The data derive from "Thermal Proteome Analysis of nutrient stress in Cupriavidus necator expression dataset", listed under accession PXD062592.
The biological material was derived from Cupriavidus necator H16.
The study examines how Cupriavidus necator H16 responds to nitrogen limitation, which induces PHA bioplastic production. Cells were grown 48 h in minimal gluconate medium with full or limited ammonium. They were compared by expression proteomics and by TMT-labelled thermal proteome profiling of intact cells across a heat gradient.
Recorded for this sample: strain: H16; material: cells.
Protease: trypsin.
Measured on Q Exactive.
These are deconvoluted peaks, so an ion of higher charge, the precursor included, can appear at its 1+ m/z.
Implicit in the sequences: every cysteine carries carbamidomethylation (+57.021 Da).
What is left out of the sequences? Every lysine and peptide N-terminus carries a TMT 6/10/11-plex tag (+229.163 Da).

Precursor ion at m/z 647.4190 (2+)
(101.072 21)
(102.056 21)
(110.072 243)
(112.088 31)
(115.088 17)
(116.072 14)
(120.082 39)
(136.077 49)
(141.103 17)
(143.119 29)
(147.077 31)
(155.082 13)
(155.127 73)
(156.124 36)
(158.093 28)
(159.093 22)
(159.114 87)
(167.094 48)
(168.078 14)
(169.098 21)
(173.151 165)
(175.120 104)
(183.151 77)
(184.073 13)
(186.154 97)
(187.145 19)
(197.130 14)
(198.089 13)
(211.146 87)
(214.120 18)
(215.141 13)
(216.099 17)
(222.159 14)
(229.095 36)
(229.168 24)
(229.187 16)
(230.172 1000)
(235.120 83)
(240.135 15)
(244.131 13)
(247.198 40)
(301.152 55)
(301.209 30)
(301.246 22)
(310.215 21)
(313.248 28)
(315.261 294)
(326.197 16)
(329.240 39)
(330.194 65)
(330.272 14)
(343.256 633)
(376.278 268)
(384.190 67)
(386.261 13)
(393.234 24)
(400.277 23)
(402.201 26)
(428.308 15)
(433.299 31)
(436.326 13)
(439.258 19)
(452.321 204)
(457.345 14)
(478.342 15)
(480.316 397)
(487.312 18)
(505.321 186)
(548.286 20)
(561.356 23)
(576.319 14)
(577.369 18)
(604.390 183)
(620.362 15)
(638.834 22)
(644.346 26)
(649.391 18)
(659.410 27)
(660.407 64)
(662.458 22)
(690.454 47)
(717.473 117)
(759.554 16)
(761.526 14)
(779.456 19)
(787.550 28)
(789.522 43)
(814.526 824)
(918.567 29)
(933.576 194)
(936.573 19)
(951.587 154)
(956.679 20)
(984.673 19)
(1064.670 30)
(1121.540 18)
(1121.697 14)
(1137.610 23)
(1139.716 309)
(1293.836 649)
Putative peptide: LHPLVEK, probability 0.99
Modified residues: only the fixed ones; Chemical formula: C55[13C]8H106N12[15N]2O14; Backbone bonds with an ion: 6 of 6; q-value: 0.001; From protein: 2-oxoglutarate dehydrogenase E1 component (odhA, Q59106); Position in protein: 576-582; Species: Cupriavidus necator; Observed mass: 1292.823 Da; Order taken from the database: none
Peak labels: {"230.172": "whole tag", "814.526": "y5", "1293.836": "precursor", "343.256": "b1", "480.316": "b2", "315.261": "a1", "376.278": "y1", "110.072": "Imm-H", "452.321": "a2", "933.576": "y6-H2O", "505.321": "y2", "604.390": "y3", "951.587": "y6", "717.473": "y4", "211.146": "internal-PL", "235.120": "internal-HP", "183.151": "internal-PL-CO", "690.454": "b4", "789.522": "b5", "918.567": "b6", "662.458": "a4", "310.215": "internal-PLV", "102.056": "Imm-E", "439.258": "internal-PLVE", "577.369": "b3", "487.312": "y2-H2O", "761.526": "a5", "386.261": "b5-H2O++"}